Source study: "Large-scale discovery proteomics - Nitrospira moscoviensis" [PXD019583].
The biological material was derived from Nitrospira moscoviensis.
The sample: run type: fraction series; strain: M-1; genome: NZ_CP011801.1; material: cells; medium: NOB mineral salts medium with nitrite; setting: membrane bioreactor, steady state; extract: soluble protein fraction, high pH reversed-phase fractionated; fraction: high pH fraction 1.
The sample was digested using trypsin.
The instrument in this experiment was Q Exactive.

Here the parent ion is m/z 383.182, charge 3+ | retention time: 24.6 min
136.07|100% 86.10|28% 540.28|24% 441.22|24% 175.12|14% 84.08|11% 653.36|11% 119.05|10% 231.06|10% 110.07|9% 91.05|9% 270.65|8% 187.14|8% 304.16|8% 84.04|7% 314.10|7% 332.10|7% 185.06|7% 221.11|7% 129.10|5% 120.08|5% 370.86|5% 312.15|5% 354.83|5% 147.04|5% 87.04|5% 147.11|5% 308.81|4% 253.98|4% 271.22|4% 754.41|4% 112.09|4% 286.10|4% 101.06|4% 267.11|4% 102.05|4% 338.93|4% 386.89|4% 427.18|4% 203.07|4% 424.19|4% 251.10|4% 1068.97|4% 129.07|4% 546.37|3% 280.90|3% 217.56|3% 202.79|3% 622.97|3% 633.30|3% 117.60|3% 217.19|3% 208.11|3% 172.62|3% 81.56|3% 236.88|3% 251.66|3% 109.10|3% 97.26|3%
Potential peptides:
#1 YDDTLVHER [near certain, 99%]
PTMs: none | Molecular formula: C49H74N14O18 | Matched intensity: 63% | Bonds covered: 6 of 8 | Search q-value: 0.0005 | Source protein: Lipopolysaccharide core biosynthesis glycosyltransferase WaaE (waaE, A0A0K2GH34) | Location: 141-149 | Order not fixed by the main ion series: Y1-D3
Labelled peaks: y1 175.12, y2 304.16, y3 441.22, y3 2+ 221.11, y4 540.28, y4 2+ 270.65, y5 653.36, y6 754.41, y3-NH3 424.19, a2 251.10, internal-DD-CO 203.07, internal-DD 231.06, internal-HE 267.11, internal-DDT-H2O 314.10, internal-DDT 332.10, immonium E-H2O 84.04, immonium L/I 86.10, immonium E 102.05, immonium H 110.07, immonium R-NH3 112.09, immonium Y 136.07